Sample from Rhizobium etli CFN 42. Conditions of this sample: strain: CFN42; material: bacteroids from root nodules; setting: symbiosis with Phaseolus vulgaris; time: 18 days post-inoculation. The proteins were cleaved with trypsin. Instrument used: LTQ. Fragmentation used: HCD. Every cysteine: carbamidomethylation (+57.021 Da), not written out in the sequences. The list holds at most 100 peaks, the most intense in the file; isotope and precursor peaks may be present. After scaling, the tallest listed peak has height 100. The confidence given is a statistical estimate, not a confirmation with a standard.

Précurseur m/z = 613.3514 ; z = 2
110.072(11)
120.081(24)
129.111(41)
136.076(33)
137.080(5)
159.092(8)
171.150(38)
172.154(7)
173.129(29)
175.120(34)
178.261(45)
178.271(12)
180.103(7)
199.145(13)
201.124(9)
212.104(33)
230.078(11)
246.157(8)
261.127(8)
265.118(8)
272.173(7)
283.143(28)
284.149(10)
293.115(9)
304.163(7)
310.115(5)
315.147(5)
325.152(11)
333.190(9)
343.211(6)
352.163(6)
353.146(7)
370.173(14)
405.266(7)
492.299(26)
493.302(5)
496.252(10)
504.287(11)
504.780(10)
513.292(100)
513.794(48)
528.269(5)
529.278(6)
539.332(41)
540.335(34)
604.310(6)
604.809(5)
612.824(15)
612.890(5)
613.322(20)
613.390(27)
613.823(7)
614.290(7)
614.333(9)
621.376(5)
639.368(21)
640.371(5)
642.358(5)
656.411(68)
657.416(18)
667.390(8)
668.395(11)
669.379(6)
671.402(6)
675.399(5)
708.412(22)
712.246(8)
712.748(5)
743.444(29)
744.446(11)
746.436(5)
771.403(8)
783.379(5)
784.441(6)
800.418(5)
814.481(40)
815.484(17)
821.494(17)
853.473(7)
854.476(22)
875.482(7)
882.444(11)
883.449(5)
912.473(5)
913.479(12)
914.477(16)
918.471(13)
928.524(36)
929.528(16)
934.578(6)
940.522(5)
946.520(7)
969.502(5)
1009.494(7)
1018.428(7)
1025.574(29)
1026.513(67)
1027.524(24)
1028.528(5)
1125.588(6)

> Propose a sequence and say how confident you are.
  SIPNASPLIGTR	0.99

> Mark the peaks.
175.120 y1; 333.190 y3; 656.411 y6; 743.444 y7; 814.481 y8; 928.524 y9; 1025.574 y10; 513.292 y10(2+); 201.124 b2; 504.287 y10-18(2+); 504.780 y10-17(2+); 173.129 a2; 283.143 internal PNA; 370.173 internal PNAS; 284.149 internal PNA iso1; 513.794 y10(2+) iso1; 657.416 y6 iso1; 744.446 y7 iso1; 815.484 y8 iso1; 929.528 y9 iso1
Apparently also in the isolation window: VVGDWQPVAPR (2+), giving 199.145 b2; 272.173 y2; 343.211 y3; 539.332 y5; 667.390 y6; 853.473 y7